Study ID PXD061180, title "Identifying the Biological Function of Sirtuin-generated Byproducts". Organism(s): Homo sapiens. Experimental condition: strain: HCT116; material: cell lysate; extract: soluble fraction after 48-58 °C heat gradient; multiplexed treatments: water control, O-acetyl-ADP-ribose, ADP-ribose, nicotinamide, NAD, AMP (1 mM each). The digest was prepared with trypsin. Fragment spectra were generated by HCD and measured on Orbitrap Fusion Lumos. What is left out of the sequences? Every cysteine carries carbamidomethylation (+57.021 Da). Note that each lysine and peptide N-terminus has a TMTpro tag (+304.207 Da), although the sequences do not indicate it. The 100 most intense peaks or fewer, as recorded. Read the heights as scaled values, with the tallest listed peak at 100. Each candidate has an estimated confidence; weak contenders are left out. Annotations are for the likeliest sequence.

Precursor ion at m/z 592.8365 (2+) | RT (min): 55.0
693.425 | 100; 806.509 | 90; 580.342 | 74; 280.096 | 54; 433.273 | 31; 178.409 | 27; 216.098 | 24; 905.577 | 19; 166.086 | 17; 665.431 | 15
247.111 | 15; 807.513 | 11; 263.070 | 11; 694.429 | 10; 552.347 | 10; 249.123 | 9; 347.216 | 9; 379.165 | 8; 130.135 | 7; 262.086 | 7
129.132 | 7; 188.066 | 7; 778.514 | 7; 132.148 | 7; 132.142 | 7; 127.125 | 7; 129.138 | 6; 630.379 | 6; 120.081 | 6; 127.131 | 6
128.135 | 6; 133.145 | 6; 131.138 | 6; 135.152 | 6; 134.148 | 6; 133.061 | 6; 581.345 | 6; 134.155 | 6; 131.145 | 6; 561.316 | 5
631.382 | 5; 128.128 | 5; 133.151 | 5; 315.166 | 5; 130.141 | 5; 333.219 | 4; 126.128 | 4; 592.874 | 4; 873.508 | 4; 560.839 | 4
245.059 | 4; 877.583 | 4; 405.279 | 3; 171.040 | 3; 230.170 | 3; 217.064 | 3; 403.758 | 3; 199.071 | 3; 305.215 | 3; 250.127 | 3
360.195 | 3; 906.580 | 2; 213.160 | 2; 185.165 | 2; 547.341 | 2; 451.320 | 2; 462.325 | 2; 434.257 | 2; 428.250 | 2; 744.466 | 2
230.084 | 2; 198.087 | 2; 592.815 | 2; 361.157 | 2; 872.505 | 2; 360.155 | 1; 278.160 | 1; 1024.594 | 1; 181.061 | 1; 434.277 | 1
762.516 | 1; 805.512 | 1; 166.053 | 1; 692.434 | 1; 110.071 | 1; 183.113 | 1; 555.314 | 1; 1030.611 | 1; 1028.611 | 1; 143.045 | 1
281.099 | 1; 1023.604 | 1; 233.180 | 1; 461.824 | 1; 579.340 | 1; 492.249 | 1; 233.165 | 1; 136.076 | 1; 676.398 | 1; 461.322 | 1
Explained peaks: y2 280.096 | y3 379.165 | y4 492.249 | b1 433.273 | b2 580.342 | b3 693.425 | b4 806.509 | b5 905.577 | y2-CH4SO 216.098 | y2-H2O 262.086 | y2-NH3 263.070 | y3-CH4SO 315.166 | y4-CH4SO 428.250 | b3-NH3 676.398 | a1 405.279 | a2 552.347 | a3 665.431 | a4 778.514 | a5 877.583 | prec-CH4SO²⁺ 560.839 | internal-LV-CO 185.165 | internal-LV 213.160 | internal-VM[+15.9949] 247.111 | internal-LVM[+15.9949] 360.195 | imm(F) 120.081 | cleaved tag 305.215 | tag reporter 126.128 | tag reporter 127.125 | tag reporter 127.131 | tag reporter 128.128 | tag reporter 128.135 | tag reporter 129.132 | tag reporter 129.138 | tag reporter 130.135 | tag reporter 130.141 | tag reporter 131.138 | tag reporter 131.145 | tag reporter 132.142 | tag reporter 132.148 | tag reporter 133.145 | tag reporter 133.151 | tag reporter 134.148 | tag reporter 134.155 | tag reporter 135.152 | y2 isotope 281.099 | b1 isotope 434.277 | b2 isotope 581.345 | b3 isotope 694.429 | b4 isotope 807.513 | b5 isotope 906.580
Plausible peptides:
1. QFILVM[+15.9949]N (confidence 0.98)
Calculated mass: 1183.6596 Da
Precursor error: -0.9 ppm
Share of listed intensity explained: 79%
Bond coverage: 5 of 6
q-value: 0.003
Protein: SUMO-activating enzyme subunit 2 (UBA2, Q9UBT2)
Protein's organism: Homo sapiens
Cleavage: one end was not made by the enzyme
Stretches of unproven order: M6-N7